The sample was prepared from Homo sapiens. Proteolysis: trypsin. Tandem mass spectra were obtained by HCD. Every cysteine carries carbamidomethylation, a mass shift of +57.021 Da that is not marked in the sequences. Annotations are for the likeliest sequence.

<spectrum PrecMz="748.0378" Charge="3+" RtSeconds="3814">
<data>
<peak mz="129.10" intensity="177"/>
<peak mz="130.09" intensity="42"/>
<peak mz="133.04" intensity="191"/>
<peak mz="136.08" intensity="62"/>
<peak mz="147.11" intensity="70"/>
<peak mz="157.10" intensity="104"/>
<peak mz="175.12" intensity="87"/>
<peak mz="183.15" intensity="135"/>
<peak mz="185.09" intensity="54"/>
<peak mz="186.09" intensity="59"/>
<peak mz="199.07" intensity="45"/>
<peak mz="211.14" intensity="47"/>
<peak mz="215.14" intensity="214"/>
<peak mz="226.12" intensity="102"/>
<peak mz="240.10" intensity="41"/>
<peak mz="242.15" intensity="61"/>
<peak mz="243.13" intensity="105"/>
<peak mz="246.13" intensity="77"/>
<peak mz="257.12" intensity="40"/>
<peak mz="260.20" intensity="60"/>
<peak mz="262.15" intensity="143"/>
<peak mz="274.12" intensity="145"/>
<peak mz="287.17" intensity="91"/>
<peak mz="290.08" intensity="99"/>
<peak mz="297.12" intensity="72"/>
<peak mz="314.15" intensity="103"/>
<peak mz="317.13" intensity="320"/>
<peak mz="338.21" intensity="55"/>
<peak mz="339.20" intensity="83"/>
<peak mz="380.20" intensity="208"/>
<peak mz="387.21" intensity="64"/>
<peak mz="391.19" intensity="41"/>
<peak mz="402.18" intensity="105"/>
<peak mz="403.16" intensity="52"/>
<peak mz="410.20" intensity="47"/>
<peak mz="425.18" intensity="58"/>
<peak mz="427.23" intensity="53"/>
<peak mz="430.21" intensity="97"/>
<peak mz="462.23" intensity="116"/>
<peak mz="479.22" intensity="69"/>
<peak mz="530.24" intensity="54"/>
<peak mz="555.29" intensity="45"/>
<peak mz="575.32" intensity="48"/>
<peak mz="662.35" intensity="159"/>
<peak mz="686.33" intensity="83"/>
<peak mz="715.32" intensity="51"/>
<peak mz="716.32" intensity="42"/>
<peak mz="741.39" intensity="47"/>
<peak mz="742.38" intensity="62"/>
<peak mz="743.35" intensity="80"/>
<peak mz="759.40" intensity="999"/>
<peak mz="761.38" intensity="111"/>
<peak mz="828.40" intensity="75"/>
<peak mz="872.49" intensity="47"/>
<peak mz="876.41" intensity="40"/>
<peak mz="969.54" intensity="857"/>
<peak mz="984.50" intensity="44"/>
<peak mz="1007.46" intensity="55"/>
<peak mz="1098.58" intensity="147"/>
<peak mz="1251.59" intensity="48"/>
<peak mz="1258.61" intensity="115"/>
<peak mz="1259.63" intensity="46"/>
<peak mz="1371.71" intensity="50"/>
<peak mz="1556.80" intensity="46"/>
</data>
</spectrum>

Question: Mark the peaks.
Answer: 175.12 [y1+ +R] | 262.15 [y2+ +S] | 391.19 [y3+ +E] | 462.23 [y4+ +A] | 575.32 [y5+ +L] | 662.35 [y6+ +S] | 759.40 [y7+ +P] | 380.20 [y7++] | 872.49 [y8+ +L] | 969.54 [y9+ +P] | 1098.58 [y10+ +E] | 1258.61 [y11+ +C] | 157.10 [b1+ +[+43.0058]-L] | 317.13 [b2+ +C] | 430.21 [b3+ +L] | 686.33 [b5+ +QQ] | 743.35 [b6+ +G] | 984.50 [b8+ +QL] | 741.39 [y7-H2O+] | 742.38 [y7-NH3+] | 129.10 [a1+] | 183.15 [internal-PL-CO] | 185.09 [internal-PS] | 186.09 [internal-QG] | 211.14 [internal-PL] | 242.15 [internal-LQ] | 246.13 [internal-CL-CO] | 257.12 [internal-QQ] | 274.12 [internal-CL] | 290.08 [internal-CE] | 314.15 [internal-QQG] | 402.18 [internal-CLQ] | 403.16 [internal-LCE] | 427.23 [internal-LQQG] | 530.24 [internal-CLQQ] | 133.04 [imm. C(cam)]

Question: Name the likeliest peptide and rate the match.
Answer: {"[+43.0058]-LCLQQGQLCEPLPSLAESR": "confident, 99%"}

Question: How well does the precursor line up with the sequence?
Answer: Theoretical m/z 748.0367; mass error +1.5 ppm.